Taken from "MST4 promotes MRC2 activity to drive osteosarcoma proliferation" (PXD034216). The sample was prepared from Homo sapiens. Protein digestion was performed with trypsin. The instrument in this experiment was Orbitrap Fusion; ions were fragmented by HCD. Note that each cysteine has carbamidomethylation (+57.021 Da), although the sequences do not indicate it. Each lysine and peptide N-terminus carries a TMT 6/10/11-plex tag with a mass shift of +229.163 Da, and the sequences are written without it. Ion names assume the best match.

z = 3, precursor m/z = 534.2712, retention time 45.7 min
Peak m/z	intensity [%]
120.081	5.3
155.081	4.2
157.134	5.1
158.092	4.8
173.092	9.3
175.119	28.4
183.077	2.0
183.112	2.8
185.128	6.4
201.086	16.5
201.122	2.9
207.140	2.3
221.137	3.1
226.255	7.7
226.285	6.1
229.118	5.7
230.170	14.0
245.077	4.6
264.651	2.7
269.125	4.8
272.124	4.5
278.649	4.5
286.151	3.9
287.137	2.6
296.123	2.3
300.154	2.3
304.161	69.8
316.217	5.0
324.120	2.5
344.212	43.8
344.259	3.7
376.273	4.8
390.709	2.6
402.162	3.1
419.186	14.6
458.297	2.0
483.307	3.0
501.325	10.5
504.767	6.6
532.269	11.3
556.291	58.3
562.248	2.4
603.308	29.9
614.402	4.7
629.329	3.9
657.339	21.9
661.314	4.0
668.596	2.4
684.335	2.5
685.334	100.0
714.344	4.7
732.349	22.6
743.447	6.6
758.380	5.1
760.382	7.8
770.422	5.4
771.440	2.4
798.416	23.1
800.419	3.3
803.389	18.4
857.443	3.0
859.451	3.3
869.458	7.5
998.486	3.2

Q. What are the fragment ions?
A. {"157.134": "int. LA-CO", "158.092": "y1-NH3", "173.092": "int. AE-CO", "175.119": "y1", "183.077": "int. AE-H2O", "185.128": "int. LA", "201.086": "int. AE", "201.122": "int. LD-CO", "229.118": "int. LD", "230.170": "cleaved tag", "245.077": "int. DE", "272.124": "int. AEA", "286.151": "y2-H2O", "287.137": "y2-NH3", "300.154": "int. ALD", "304.161": "y2", "316.217": "a1", "344.212": "b1", "402.162": "y3-NH3", "419.186": "y3", "532.269": "y4", "556.291": "b3", "603.308": "y5", "657.339": "a4", "685.334": "b4", "714.344": "y6-H2O", "732.349": "y6", "770.422": "a5", "798.416": "b5", "803.389": "y7", "869.458": "b6"}

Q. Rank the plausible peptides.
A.
* NPDELAEALDER	99%

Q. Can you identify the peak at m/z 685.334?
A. The peak at m/z 685.334 is assigned to b4, which represents the first 4 residues (NPDE), charge 1+.

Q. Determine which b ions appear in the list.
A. b1, b3, b4, b5 and b6.

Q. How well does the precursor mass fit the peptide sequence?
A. Theoretical m/z = 534.2720, thus error = -1.6 ppm.

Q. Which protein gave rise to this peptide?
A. PDZ domain-containing protein GIPC1 (GIPC1, O14908), residues 296 to 307.